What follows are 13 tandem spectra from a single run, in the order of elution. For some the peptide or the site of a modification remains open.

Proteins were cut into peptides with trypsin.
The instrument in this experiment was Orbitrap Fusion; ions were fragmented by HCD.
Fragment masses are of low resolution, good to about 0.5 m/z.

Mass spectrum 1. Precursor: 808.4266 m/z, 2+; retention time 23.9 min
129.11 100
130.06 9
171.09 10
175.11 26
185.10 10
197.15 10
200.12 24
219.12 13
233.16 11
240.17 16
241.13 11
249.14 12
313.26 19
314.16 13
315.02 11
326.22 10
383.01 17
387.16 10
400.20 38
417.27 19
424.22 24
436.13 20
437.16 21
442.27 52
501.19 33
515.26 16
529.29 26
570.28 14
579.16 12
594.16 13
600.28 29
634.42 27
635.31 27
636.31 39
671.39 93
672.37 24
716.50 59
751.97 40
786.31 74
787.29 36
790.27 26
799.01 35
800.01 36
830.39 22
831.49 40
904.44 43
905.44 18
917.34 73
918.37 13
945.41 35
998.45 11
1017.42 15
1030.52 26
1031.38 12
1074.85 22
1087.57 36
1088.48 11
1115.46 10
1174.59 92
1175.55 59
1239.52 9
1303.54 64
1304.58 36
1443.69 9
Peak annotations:
175.11  y1
400.20  y3
501.19  y4
600.28  y5
671.39  y6
786.31  y7
917.34  y8
1030.52  y9
1087.57  y10
1174.59  y11
1303.54  y12
716.50  y13²⁺
751.97  y14²⁺
185.10  b2
313.26  b3
442.27  b4
529.29  b5
830.39  b8
945.41  b9
1115.46  b11
424.22  b4-H2O
998.45  b10-H2O
799.01  precursor-H2O²⁺
672.37  y6+i
787.29  y7+i
918.37  y8+i
1031.38  y9+i
1088.48  y10+i
1175.55  y11+i
1304.58  y12+i
ID: IAKESGLMN(+0.98)AVTPQR (prob. 0.99)
Elemental formula: C68H118N20O23S | Share of listed intensity explained: 61%

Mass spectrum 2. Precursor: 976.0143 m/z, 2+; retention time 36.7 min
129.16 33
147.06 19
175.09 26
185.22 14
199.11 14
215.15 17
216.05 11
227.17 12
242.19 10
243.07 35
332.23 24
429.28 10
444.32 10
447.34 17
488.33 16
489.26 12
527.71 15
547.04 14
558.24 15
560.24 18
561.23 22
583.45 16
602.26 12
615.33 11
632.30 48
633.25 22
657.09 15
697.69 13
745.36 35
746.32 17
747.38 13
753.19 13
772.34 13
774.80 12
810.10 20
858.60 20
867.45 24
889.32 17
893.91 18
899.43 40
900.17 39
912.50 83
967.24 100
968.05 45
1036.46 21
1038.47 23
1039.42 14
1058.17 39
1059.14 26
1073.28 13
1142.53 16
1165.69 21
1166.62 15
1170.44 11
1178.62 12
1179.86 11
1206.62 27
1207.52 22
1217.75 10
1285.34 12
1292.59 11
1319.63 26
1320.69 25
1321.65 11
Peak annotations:
147.06  y1
332.23  y3
447.34  y4
632.30  y6
745.36  y7
1165.69  y10
583.45  y10²⁺
243.07  b2
429.28  b4
558.24  b5
1206.62  b10
1319.63  b11
867.45  b15²⁺
129.16  y1-H2O
215.15  a2
1178.62  a10
858.60  y8 or b15-H2O²⁺
967.24  precursor-H2O²⁺
633.25  y6+i
746.32  y7+i
1166.62  y10+i
1207.52  b10+i
1320.69  b11+i
ID: EIVSELDK(+42.01)HIIGQDNAK (prob. 0.85)
Elemental formula: C84H139N23O30 | Share of listed intensity explained: 44%

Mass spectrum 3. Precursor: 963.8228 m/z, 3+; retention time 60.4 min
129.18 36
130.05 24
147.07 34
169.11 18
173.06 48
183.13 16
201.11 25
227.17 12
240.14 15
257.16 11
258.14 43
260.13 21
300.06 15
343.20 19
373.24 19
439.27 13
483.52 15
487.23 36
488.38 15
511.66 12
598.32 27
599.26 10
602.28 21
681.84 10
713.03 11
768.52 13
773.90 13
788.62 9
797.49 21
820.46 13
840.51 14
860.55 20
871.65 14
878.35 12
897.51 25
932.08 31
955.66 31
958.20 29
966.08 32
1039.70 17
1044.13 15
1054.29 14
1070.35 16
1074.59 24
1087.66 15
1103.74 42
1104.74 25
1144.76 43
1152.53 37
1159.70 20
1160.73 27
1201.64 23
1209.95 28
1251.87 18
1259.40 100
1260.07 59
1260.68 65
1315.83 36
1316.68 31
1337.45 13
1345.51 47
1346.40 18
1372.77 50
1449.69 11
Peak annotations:
147.07  y1
260.13  y2
373.24  y3
602.28  y5
1201.64  y10
1039.70  y17²⁺
1103.74  y18²⁺
1152.53  y19²⁺
1209.95  y20²⁺
1260.07  y21²⁺
878.35  y22³⁺
1345.51  y23²⁺
897.51  y23³⁺
201.11  b2
258.14  b3
1144.76  b20²⁺
1259.40  b22²⁺
1315.83  b23²⁺
129.18  y1-H2O
773.90  y13-H2O²⁺
183.13  b2-H2O
240.14  b3-H2O
173.06  a2
343.20  a4
788.62  b14²⁺ or y7
958.20  precursor-H2O³⁺
ID: SLGITNPEEIDRYSLRQEAN(+0.98)NDILK (prob. 0.45); SLGITNPEEIDRYSLRQ(+0.98)EANNDILK (prob. 0.20); SLGITN(+0.98)PEEIDRYSLRQEANNDILK (prob. 0.15)
The peaks do not settle the modification site.

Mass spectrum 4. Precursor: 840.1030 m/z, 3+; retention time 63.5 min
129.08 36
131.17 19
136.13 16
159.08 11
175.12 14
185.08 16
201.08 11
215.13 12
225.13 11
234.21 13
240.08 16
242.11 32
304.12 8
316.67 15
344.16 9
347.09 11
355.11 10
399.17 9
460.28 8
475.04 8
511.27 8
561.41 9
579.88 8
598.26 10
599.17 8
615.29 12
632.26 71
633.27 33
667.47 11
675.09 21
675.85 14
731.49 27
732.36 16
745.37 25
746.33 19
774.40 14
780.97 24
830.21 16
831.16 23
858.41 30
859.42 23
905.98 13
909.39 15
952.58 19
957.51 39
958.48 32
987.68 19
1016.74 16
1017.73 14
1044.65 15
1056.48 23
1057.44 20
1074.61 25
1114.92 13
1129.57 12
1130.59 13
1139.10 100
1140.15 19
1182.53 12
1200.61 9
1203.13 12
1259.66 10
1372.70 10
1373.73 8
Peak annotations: no ion series assigned
ID: no confident match

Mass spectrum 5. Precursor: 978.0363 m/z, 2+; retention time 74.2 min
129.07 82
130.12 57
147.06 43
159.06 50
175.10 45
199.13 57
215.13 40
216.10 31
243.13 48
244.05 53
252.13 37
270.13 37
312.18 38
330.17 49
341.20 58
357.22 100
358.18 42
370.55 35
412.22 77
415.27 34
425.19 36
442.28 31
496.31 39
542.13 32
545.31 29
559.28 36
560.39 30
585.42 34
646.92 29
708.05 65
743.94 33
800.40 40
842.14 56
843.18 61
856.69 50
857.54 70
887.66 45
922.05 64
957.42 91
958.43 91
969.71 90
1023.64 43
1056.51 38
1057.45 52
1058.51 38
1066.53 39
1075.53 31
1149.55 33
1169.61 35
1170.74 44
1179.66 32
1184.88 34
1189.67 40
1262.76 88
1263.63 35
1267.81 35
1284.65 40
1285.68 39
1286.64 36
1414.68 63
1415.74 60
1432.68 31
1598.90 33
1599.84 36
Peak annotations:
147.06  y1
357.22  y3
957.42  y8
1056.51  y9
1169.61  y10
585.42  y10²⁺
1284.65  y11
243.13  b2
330.17  b3
1598.90  b14
129.07  y1-H2O
312.18  b3-H2O
425.19  b4-H2O
215.13  a2
415.27  a4
1285.68  y11+i
1599.84  b14+i
ID: LESLVEDLVN(+0.98)RSIEPLK (prob. 0.90)
Elemental formula: C86H147N21O30 | Share of listed intensity explained: 27%

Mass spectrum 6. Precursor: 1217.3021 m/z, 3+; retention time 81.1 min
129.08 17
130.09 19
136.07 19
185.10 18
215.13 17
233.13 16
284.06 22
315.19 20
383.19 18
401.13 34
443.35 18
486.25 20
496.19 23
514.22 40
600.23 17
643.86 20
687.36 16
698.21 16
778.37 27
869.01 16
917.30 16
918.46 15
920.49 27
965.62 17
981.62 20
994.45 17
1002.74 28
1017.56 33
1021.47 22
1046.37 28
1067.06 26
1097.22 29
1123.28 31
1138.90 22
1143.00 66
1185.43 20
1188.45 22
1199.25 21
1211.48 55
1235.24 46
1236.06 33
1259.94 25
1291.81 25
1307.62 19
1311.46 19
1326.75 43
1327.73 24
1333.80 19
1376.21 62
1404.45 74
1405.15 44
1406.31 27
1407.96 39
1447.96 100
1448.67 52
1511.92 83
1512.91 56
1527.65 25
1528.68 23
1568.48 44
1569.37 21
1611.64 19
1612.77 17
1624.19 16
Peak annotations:
1123.28  y21²⁺
1235.24  y23²⁺
1291.81  y24²⁺
1376.21  y26²⁺
1404.45  y27²⁺
1447.96  y28²⁺
965.62  y28³⁺
1511.92  y29²⁺
1568.48  y30²⁺
185.10  b2
401.13  b4
514.22  b5
1002.74  b20²⁺
383.19  b4-H2O
496.19  b5-H2O
486.25  a5
136.07  Imm-Y
ID: ALDTLIQSGPALSHLVSQTAAQVGRPQAPMGSYQR via the M+1 peak (prob. 0.25); ALDTLIQSGPALSHLVSQTAAQ(+0.98)VGRPQAPMGSYQR (prob. 0.05); ALDTLIQSGPALSHLVSQ(+0.98)TAAQVGRPQAPMGSYQR (prob. 0.05)

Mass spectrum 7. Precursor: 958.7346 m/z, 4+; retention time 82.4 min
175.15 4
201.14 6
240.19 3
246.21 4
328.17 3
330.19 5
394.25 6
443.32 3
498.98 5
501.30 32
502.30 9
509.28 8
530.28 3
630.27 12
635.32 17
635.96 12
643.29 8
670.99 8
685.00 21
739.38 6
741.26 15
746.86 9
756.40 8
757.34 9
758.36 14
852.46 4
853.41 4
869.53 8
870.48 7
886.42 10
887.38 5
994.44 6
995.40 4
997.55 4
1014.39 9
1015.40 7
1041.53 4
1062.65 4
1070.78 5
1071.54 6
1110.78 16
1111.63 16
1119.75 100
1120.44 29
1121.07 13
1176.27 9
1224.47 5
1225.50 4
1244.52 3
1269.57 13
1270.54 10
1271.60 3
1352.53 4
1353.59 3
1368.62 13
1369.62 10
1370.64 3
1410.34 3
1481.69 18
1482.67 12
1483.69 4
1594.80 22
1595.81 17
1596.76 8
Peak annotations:
175.15  y1
246.21  y2
501.30  y5
630.27  y6
758.36  y7
886.42  y8
1014.39  y9
1244.52  y11
1119.75  y20²⁺
746.86  y20³⁺
1176.27  y21²⁺
201.14  b2
330.19  b3
643.29  b6
1041.53  b9
1269.57  b11
635.32  b11²⁺
1368.62  b12
685.00  b12²⁺
1481.69  b13
1594.80  b14
994.44  b18²⁺
741.26  y7-NH3 or b13²⁺
502.30  y5+i
887.38  y8+i
1015.40  y9+i
1270.54  b11+i
1369.62  b12+i
1482.67  b13+i
1595.81  b14+i
ID: AEELAEERILDVLIPPAKNN(+0.98)WGQTEQQQEPSAAR (prob. 0.30); AEELAEERILDVLIPPAKN(+0.98)NWGQTEQQQEPSAAR (prob. 0.30); AEELAEERILDVLIPPAKNNWGQ(+0.98)TEQQQEPSAAR (prob. 0.15); AEELAEERILDVLIPPAKNNWGQTEQQ(+0.98)QEPSAAR (prob. 0.10)
The peaks do not settle the modification site.

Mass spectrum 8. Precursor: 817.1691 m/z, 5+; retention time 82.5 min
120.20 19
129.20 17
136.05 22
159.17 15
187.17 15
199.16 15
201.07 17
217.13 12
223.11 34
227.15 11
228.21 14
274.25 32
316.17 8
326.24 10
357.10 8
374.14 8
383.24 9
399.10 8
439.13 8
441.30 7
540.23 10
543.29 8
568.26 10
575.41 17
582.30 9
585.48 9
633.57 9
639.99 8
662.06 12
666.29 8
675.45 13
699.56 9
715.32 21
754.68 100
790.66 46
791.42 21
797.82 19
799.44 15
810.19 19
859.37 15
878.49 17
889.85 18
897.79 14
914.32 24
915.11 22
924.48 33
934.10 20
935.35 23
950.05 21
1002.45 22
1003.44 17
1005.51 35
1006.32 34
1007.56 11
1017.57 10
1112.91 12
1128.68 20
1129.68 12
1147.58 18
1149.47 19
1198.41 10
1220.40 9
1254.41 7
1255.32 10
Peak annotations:
383.24  y3
568.26  y5
715.32  y6
1002.45  y9
1149.47  y10
575.41  y10²⁺
1147.58  b9
889.85  b15²⁺
228.21  b4²⁺ or y2-H2O
120.20  Imm-F
1003.44  y9+i
ID: NDPQFNRQFHHGDGQSFNAEDFDDIFSSIFGQHAR via the M+1 peak (prob. 0.80); N(+0.98)DPQFNRQFHHGDGQSFNAEDFDDIFSSIFGQHAR (prob. 0.05)
The extra dalton could be deamidation or an isotope peak.

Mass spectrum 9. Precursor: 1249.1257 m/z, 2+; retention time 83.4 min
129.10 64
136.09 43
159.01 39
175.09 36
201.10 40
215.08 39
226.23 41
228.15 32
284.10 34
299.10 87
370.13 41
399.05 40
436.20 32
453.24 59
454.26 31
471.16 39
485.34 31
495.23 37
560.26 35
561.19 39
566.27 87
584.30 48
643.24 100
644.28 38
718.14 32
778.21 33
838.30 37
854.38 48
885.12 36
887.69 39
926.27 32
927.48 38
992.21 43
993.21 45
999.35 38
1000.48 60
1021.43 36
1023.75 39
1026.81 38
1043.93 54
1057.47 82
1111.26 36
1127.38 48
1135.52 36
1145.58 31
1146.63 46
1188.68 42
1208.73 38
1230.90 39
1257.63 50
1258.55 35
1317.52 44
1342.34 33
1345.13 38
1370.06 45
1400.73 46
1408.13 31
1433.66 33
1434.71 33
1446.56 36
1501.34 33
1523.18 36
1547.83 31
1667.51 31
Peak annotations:
643.24  y6
1000.48  y9
1057.47  y10
1257.63  y12
299.10  b3
370.13  b4
471.16  b5
584.30  b6
854.38  b9
453.24  b5-H2O
566.27  b6-H2O
644.28  y6+i
1258.55  y12+i
ID: NALATIAQAQEESLGDNKPADDLL (prob. 0.99)
Elemental formula: C105H173N29O41 | Share of listed intensity explained: 29% | Specificity: one end was not made by the enzyme

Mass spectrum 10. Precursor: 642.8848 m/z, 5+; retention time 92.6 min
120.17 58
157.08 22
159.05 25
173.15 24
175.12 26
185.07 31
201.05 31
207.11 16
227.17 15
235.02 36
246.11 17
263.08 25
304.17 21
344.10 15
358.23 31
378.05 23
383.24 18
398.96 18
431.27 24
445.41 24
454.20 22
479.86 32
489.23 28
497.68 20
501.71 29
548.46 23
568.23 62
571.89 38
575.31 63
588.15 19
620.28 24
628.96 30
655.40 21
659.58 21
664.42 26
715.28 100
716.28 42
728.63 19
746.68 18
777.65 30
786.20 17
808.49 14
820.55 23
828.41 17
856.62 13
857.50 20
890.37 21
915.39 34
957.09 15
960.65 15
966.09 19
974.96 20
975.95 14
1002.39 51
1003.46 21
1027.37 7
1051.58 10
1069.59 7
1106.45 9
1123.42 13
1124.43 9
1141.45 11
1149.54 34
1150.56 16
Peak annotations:
175.12  y1
246.11  y2
383.24  y3
568.23  y5
715.28  y6
358.23  y6²⁺
828.41  y7
915.39  y8
1002.39  y9
501.71  y9²⁺
1149.54  y10
575.31  y10²⁺
820.55  y14²⁺
207.11  b3²⁺
304.17  b5²⁺
454.20  b8²⁺
497.68  b9²⁺
1141.45  b10
664.42  b12²⁺
786.20  b14²⁺
974.96  b17²⁺
157.08  y1-H2O
1123.42  b10-H2O
628.96  b11²⁺ or y16³⁺
120.17  Imm-F
716.28  y6+i
1003.46  y9+i
1150.56  y10+i
ID: QFHHGDGQSFN(+0.98)AEDFDDIFSSIFGQHAR (prob. 0.90)
Elemental formula: C142H192N40O47 | Share of listed intensity explained: 54%

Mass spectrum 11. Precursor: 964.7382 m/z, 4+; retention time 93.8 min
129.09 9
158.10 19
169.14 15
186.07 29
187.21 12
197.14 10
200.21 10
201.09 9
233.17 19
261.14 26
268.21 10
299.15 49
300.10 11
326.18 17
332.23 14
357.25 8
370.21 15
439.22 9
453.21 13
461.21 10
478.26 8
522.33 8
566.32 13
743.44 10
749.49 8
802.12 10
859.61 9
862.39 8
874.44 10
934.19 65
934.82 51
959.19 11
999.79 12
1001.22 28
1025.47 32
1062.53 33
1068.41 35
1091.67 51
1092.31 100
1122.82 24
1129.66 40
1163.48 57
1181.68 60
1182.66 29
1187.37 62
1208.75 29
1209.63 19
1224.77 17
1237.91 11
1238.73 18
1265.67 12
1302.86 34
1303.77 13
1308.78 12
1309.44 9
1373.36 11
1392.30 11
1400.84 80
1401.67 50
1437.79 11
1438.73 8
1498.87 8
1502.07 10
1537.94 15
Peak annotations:
478.26  y4
749.49  y6
802.12  y14²⁺
859.61  y15²⁺
1001.22  y18²⁺
1122.82  y20²⁺
1208.75  y22²⁺
1308.78  y24²⁺
1373.36  y25²⁺
1437.79  y26²⁺
959.19  y26³⁺
1502.07  y27²⁺
1025.47  y28³⁺
1091.67  y30³⁺
1129.66  y31³⁺
186.07  b2
299.15  b3
370.21  b4
129.09  y1-H2O
461.21  y4-NH3
169.14  b2-NH3
453.21  b5-H2O
566.32  b6-H2O
158.10  a2
ID: NALATIAQAQEESLGDN(+0.98)KPADDLLNLEGVDRDLAFK (prob. 0.60); NALATIAQAQEESLGDNKPADDLLN(+0.98)LEGVDRDLAFK (prob. 0.15)
The peaks do not settle the modification site.

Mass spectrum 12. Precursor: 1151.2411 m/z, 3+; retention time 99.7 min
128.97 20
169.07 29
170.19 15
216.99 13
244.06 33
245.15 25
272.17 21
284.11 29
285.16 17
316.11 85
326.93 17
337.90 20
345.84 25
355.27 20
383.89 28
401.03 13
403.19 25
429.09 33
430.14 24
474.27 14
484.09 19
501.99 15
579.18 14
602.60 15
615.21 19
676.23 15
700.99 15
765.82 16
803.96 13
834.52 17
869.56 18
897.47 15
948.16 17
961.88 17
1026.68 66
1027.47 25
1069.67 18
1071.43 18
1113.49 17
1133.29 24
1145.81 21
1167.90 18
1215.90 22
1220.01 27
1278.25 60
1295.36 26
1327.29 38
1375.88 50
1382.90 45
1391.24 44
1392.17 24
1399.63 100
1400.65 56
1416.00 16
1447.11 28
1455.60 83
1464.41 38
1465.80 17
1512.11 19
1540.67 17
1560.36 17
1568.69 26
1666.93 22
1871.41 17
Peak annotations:
1399.63  y11
1220.01  y20²⁺
1327.29  y22²⁺
1391.24  y23²⁺
1455.60  y24²⁺
1512.11  y25²⁺
1568.69  y26²⁺
316.11  b2
429.09  b3
897.47  b7
1113.49  b9
961.88  b16²⁺
1026.68  b17²⁺
1540.67  b13-H2O
401.03  a3
869.56  y14-H2O²⁺ or a7
1400.65  y11+i
ID: WELLQQVDTSTRTHNLEPYFESFINNLR via the M+1 peak (prob. 0.40); WELLQQVDTSTRTHNLEPYFESFINN(+0.98)LR (prob. 0.25); WELLQQVDTSTRTHNLEPYFESFIN(+0.98)NLR (prob. 0.10)

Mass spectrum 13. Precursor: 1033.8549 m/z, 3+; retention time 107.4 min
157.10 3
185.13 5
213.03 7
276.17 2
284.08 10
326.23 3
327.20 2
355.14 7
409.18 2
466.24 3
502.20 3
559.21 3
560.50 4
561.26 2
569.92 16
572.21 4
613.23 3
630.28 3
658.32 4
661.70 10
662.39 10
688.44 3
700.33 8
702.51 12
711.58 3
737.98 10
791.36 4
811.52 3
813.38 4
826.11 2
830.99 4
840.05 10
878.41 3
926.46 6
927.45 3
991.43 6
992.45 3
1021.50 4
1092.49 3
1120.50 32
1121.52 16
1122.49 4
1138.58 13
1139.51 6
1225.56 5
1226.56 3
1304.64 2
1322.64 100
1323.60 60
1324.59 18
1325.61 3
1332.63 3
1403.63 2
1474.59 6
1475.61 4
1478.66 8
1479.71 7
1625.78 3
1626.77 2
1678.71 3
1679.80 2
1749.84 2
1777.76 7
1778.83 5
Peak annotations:
409.18  y3
572.21  y4
700.33  y5
926.46  y7
1138.58  y9
569.92  y9²⁺
1225.56  y10
613.23  y10²⁺
1322.64  y11
661.70  y11²⁺
1478.66  y13
1625.78  y14
791.36  b7
878.41  b8
991.43  b9
1120.50  b10
1332.63  b12
702.51  b13²⁺
1474.59  b14
737.98  b14²⁺
811.52  b15²⁺
1678.71  b16
1777.76  b17
157.10  y1-H2O
830.99  b16-H2O²⁺
1092.49  a10
840.05  b16²⁺ or y15-H2O²⁺
927.45  y7+i
992.45  b9+i
1139.51  y9+i
1226.56  y10+i
1323.60  y11+i
1475.61  b14+i
1626.77  y14+i
1778.83  b17+i
ID: (+42.01)-VGDKTTFSLEPDAAFGVPSPDLIQYFSR (prob. 0.35); VGDK(+42.01)TTFSLEPDAAFGVPSPDLIQYFSR (prob. 0.25)
The peaks do not settle the modification site.